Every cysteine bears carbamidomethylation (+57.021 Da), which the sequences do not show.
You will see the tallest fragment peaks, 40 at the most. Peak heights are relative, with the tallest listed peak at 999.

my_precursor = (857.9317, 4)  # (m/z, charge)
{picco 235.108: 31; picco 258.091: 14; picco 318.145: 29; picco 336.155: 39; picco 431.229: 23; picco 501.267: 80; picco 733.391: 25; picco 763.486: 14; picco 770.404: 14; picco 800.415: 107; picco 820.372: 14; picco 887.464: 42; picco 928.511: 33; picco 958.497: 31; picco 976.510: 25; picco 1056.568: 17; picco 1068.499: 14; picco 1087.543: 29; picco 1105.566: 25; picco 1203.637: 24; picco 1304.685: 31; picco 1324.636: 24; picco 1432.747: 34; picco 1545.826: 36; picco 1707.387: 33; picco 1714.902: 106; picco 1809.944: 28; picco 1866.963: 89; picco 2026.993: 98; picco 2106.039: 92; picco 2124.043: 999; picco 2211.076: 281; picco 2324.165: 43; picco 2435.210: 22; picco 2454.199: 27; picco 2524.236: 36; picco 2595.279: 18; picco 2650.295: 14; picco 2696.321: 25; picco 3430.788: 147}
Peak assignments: 2124.043: y18 | 2211.076: y19 | 800.415: y7 | 2026.993: y17 | 2106.039: y18-H2O | 1866.963: y16 | 501.267: y4 | 2324.165: y20 | 887.464: b9-H2O | 336.155: b3 | 2524.236: y22 | 1545.826: y13 | 1432.747: y12 | 928.511: y8 | 958.497: b10-H2O | 235.108: b2 | 1304.685: y11 | 1087.543: b11-H2O | 318.145: b3-H2O | 1809.944: y15 | 976.510: b10 | 2696.321: y24 | 733.391: b7 | 1203.637: y10 | 431.229: b4-H2O | 2435.210: y21-H2O | 2595.279: y23 | 1056.568: y9 | 258.091: internal PC
Top hit: SFTIANVTAAELSPCGTYLQTFQKPTTPQEK (99%)
Modified residues: only the fixed ones
Theoretical neutral mass: 3427.6970 Da
Bonds covered: 20 of 30
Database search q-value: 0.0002
Observed mass: 3427.698 Da
Order not shown by the fragments: S1-F2, I4-V7, T17-Y18, P25-T27, P28-K31

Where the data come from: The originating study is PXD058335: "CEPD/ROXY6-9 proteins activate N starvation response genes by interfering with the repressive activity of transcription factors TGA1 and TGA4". In terms of species, the sample is from Arabidopsis thaliana. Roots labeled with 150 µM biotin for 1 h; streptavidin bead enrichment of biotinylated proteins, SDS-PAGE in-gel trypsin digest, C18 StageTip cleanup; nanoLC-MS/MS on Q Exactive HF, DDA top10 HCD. Recorded for this sample: strain: Col-0; material: root; treatment: biotin 150 µM, 1 h; extract: streptavidin pull-down of biotinylated proteins. For digestion, trypsin was used. Measurements were performed with Q Exactive HF as the instrument. The peak lists were processed by MaxQuant, which moves fragments of known charge to their 1+ m/z.